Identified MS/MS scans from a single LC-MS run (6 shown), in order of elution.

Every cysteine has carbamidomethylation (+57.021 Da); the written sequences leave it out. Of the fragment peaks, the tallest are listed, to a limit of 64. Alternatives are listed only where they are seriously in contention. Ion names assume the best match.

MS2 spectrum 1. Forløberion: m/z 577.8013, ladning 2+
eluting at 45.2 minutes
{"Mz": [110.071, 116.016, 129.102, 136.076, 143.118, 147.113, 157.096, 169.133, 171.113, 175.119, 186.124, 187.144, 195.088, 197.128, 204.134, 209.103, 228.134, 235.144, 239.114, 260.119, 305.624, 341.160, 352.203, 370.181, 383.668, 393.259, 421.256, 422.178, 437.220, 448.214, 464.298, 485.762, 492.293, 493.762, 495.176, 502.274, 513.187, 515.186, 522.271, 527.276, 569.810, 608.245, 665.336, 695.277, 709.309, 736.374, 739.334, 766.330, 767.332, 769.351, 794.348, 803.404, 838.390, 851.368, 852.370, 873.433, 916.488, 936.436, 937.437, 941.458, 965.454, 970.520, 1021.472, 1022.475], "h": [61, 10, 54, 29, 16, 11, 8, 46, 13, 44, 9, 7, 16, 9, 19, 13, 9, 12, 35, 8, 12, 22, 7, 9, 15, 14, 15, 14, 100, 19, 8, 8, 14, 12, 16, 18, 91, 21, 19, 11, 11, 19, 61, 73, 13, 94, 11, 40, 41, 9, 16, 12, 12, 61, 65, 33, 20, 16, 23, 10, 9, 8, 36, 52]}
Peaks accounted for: imm(H) (110.071) | y1-H2O (129.102) | b2 (239.114) | y8 (916.488) | y2 (204.134) | y7 (803.404) | b7 (838.390) | y9(2+) (527.276) | y1 (147.113) | y2-H2O (186.124)
Likeliest peptide: THINGEWIGK
Estimated confidence: 0.90
Modifications: none
Calculated mass: 1153.5880 Da
Further peaks fit a co-eluting peptide: HGASCPVGLGVSCSADR (3+), giving y1 (175.119) | b2 (195.088) | y4 (448.214) | b5 (513.187) | y5 (608.245) | y6 (695.277) | b7 (709.309) | b8 (766.330) | y7 (794.348) | y8 (851.368) | b10 (936.436) | y10 (1021.472)

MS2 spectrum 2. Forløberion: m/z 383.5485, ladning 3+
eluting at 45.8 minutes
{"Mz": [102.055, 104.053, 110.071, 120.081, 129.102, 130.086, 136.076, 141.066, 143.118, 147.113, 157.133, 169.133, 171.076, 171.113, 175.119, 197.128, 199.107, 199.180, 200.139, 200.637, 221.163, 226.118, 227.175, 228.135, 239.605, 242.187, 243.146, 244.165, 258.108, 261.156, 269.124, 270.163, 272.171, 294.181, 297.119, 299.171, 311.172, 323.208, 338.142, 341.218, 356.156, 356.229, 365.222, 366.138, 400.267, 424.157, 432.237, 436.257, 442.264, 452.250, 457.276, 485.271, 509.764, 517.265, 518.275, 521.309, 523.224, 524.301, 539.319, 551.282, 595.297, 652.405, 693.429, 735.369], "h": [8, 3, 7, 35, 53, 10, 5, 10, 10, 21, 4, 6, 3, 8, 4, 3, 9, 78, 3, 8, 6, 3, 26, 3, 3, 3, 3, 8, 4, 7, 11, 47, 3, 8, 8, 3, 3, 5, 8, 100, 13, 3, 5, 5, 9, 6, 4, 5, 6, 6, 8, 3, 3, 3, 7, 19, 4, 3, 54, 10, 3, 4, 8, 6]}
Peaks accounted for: y1-H2O (129.102) | imm(F) (120.081) | y1 (147.113) | y1-NH3 (130.086) | y5 (551.282) | imm(E) (102.055) | y2 (294.181) | y9(2+) (518.275) | y4 (436.257) | y3 (365.222) | b2 (242.187) | y9-NH3(2+) (509.764) | b3 (356.229)
Likeliest peptide: IKNIEDAAFK
Estimated confidence: 0.90
Modifications: none
Calculated mass: 1147.6237 Da
Further peaks fit a co-eluting peptide: ILPTPPK (2+), giving b2 (227.175) | y2 (244.165) | y3 (341.218) | y4 (442.264) | y5 (539.319) | y6 (652.405)

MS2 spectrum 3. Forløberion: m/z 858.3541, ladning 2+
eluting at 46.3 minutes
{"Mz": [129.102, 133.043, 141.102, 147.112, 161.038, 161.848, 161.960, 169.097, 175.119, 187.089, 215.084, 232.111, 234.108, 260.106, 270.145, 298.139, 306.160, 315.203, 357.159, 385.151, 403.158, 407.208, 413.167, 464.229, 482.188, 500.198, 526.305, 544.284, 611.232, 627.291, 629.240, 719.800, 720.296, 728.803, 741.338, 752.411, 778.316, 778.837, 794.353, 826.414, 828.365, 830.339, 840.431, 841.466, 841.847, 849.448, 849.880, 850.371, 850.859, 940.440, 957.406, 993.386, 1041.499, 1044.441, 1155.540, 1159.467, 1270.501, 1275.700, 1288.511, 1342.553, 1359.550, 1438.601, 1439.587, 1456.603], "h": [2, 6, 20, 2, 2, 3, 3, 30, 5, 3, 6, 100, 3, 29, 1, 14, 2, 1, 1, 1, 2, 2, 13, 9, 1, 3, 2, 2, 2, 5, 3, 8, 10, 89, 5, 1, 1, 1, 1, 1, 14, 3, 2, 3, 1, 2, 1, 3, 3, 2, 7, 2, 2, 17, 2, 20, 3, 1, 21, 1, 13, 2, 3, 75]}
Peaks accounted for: a2 (232.111) | y13(2+) (728.803) | y13 (1456.603) | PA internal (169.097) | b2 (260.106) | y11 (1288.511) | PA-CO internal (141.102) | y10 (1159.467) | y9 (1044.441) | y7 (828.365) | PAE internal (298.139) | y12 (1359.550) | PAED internal (413.167) | y13-NH3(2+) (720.296) | y4 (464.229) | y13-H2O(2+) (719.800) | y8 (957.406) | a1 (133.043) | y5 (627.291) | y6 (741.338) | y1 (175.119) | PAEDS internal (500.198) | PAEDSE internal (629.240) | y11-H2O (1270.501) | y13-NH3 (1439.587) | y2 (306.160) | y3 (407.208) | y13-H2O (1438.601) | b3 (357.159)
Likeliest peptide: CVPAEDSESNYGTMR
Estimated confidence: 0.99
Modifications: only the fixed ones
Calculated mass: 1714.6927 Da

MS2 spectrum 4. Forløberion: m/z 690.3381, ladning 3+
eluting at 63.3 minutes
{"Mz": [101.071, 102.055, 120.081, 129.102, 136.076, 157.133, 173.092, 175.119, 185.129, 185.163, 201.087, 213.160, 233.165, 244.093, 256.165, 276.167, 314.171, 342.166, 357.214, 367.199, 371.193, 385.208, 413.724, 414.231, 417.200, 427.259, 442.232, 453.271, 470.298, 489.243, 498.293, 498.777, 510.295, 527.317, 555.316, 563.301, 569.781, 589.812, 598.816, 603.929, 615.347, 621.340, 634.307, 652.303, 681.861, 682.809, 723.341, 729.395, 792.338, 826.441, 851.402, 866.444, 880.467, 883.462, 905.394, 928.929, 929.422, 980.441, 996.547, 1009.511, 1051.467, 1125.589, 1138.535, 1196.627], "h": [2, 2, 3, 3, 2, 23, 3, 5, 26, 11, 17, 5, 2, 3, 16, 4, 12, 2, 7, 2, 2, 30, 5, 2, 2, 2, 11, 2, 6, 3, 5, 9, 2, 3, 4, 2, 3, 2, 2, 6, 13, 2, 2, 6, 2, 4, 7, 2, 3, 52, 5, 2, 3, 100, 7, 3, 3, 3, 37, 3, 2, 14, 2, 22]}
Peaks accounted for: a2 (185.163) | y6 (723.341) | y5 (652.303) | b2 (213.160) | y1 (175.119) | y7 (851.402) | y16(2+) 13C (929.422) | y4 (489.243) | y8 (980.441) | y16(2+) (928.929) | imm(F) (120.081) | y9 (1051.467) | imm(Q) (101.071) | imm(Y) (136.076) | y7-H2O(2+) (417.200) | imm(E) (102.055)
Likeliest peptide: IVSEKDFAQAEQAYENAR
Estimated confidence: 0.90
Modifications: none
Calculated mass: 2067.9861 Da
Further peaks fit a co-eluting peptide: AIAELGPNPEITR (2+), giving b2 (185.129) | b3 (256.165) | y2 (276.167) | b4 (385.208) | b5 (498.293) | b6 (555.316) | y5 (615.347) | y7 (826.441) | y8 (883.462) | y9 (996.547) | y10 (1125.589) | y11 (1196.627)

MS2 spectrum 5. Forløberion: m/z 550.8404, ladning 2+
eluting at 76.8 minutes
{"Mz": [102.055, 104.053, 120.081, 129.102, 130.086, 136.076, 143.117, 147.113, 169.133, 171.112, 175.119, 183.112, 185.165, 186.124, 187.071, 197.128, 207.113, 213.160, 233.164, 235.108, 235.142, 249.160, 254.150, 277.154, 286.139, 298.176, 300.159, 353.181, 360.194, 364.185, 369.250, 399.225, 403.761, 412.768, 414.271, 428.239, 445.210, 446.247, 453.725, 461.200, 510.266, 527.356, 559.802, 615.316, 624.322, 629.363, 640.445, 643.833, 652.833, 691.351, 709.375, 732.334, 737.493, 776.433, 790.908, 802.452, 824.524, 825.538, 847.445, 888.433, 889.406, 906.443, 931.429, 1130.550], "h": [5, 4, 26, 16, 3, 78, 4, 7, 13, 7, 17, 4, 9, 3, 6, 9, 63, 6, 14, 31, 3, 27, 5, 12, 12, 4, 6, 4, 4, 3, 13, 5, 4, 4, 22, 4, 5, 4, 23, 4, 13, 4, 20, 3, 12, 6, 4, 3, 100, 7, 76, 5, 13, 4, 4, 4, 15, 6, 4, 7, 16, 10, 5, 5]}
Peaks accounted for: imm(Y) (136.076) | a2 (249.160) | y4 (414.271) | y1-H2O (129.102) | y8 (824.524) | y7 (737.493) | y7(2+) (369.250) | b2 (277.154) | y1 (147.113) | y6 (640.445) | y8(2+) (412.768) | y5 (527.356) | y8-H2O(2+) (403.761) | SPL internal (298.176) | b3 (364.185) | y1-NH3 (130.086)
Likeliest peptide: LYSPLIPAVK
Estimated confidence: 0.99
Modifications: none
Calculated mass: 1099.6641 Da

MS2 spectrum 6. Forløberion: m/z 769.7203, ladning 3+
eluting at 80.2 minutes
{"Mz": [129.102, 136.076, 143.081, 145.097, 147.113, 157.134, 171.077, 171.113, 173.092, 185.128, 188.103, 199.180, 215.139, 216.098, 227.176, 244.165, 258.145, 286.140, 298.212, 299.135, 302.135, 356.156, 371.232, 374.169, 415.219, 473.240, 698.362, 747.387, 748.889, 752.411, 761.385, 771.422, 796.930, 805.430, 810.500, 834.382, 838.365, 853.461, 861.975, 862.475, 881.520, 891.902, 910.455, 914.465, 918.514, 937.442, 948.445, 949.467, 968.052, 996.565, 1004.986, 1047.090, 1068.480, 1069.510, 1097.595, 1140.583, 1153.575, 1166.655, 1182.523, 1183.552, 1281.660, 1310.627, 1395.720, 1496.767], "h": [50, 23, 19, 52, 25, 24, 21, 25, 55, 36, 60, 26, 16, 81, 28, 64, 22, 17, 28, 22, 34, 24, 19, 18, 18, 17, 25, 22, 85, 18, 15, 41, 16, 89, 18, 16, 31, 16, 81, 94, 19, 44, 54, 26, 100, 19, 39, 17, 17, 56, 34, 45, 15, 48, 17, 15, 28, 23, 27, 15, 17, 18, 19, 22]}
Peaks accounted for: y7 (910.455) | y1-H2O (129.102) | b2 (185.128) | b3 (298.212) | y10 (1153.575) | y1 (147.113) | a2 (157.134) | imm(Y) (136.076) | y6 (747.387) | y3-H2O (371.232)
Likeliest peptide: ALILCSPSNPTGSVYTQEELK
Estimated confidence: 0.90
Modifications: only the fixed ones
Calculated mass: 2306.1464 Da
Further peaks fit a co-eluting peptide: NTTGVLLLTNDGDLASKLTHPK (3+), giving b2 (216.098) | y2 (244.165) | b4 (374.169) | y8 (881.520) | y11 (1166.655) | y13 (1395.720) | y14 (1496.767)

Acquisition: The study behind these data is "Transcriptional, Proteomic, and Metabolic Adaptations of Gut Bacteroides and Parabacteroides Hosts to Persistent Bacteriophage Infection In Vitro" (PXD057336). Peptides were generated by digestion with trypsin. Spectra from Orbitrap Exploris 480, fragmentation method HCD.